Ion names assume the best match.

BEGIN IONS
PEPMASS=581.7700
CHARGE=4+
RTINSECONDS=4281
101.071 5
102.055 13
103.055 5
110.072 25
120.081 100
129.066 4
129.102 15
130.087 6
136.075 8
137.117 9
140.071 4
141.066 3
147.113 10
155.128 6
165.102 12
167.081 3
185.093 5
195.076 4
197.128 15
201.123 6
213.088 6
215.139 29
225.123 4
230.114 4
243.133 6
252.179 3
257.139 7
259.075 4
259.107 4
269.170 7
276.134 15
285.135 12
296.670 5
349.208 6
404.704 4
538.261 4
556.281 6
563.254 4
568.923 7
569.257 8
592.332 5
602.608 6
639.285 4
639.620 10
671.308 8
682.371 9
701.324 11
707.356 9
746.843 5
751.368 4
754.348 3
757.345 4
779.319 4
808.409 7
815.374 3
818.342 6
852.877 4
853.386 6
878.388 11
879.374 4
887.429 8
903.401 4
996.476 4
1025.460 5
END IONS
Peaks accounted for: 101.071: imm. Q, 102.055: a1, 110.072: imm. H, 120.081: imm. F, 129.102: y1-H2O, 130.087: y1-NH3, 147.113: y1, 185.093: int PD-CO, 213.088: int PD, 215.139: a2, 225.123: b2-H2O, 230.114: int QT, 243.133: b2, 276.134: int FQ, 296.670: y5++, 349.208: y3, 404.704: y7++, 568.923: y15+++, 569.257: y15+++ M+1, 592.332: y5, 602.608: y16+++, 707.356: y6, 746.843: y13++, 808.409: y7, 852.877: y15++, 853.386: y15++ M+1, 903.401: y16++, 996.476: y9
Possible peptides:
* ELFQTPDHTEESTTDDKTTK via the M+1 peak 85%
* none of these 15%
PTMs: none
Chemical formula: C97H151N25O41
Intensity explained: 59%
Source protein: Proliferation marker protein Ki-67 (MKI67, P46013)
Residues the ladder does not order: E1-L2, F3-Q4, P6-D7, H8-E11, S12-T13, D16-K17

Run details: The sample derives from Homo sapiens. Sample conditions: material: formalin-fixed paraffin-embedded tumor tissue; clinical group: diffuse large B-cell lymphoma; mixed: patient tumor and super-SILAC cell line standard; extract: tryptic peptides, strong anion exchange fractionation. Digestion protease: trypsin. Fragmented by HCD.